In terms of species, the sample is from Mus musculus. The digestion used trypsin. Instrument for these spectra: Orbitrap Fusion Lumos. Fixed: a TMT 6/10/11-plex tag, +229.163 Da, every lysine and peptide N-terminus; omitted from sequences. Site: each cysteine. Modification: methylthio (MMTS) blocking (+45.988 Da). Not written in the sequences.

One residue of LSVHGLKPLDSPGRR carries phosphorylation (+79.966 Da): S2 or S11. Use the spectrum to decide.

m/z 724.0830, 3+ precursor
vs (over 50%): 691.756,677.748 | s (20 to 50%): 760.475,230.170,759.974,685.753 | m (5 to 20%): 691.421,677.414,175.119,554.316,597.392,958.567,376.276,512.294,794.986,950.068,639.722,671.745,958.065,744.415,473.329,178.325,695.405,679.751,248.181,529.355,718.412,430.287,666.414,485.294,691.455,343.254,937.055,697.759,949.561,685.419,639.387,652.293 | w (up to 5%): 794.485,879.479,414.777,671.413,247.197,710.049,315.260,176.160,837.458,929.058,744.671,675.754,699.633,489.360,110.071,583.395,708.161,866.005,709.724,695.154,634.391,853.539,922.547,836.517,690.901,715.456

The modification is placed on S11, which gives LSVHGLKPLDS[Phospho]PGRR. S11, not S2, is consistent with b3 at 529.355, b7^2+ at 597.392 and b10^2+ at 759.974.

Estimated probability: 0.99
Fragment matches:
ion	m/z
y1	175.12
y4	485.29
y5	652.29
b1	343.25
b2	430.29
b3	529.36
b4	666.41
b6	836.52
b7^2+	597.39
b10^2+	759.97
y5-98	554.32
y8-98	879.48
b11-98^2+	794.49
a1	315.26
parent-98^3+	691.42
parent-17^3+	718.41
Imm-H	110.07
tag ion	230.17
b10^2+ iso1	760.48
b11-98^2+ iso1	794.99